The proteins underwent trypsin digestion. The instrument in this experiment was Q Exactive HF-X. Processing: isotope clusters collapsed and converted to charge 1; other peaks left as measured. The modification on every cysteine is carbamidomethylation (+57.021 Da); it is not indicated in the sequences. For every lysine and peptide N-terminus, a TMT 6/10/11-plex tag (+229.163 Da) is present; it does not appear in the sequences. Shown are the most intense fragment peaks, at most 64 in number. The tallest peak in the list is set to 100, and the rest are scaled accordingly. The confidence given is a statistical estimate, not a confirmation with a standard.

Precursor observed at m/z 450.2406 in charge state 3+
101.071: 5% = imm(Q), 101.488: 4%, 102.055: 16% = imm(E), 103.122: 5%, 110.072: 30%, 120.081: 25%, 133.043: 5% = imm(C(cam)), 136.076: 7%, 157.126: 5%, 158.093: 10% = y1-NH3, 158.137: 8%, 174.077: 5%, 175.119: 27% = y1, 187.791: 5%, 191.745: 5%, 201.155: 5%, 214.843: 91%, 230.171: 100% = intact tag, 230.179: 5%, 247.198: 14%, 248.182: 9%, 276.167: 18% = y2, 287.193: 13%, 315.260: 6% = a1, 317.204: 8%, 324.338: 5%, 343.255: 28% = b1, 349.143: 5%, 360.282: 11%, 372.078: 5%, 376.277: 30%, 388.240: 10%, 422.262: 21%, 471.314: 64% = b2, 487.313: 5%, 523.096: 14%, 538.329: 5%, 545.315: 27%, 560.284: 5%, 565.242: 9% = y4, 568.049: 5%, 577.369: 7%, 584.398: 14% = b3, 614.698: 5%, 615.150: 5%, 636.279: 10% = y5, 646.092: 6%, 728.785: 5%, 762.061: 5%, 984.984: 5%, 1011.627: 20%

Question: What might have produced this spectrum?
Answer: {"LQLEACETR": 0.99}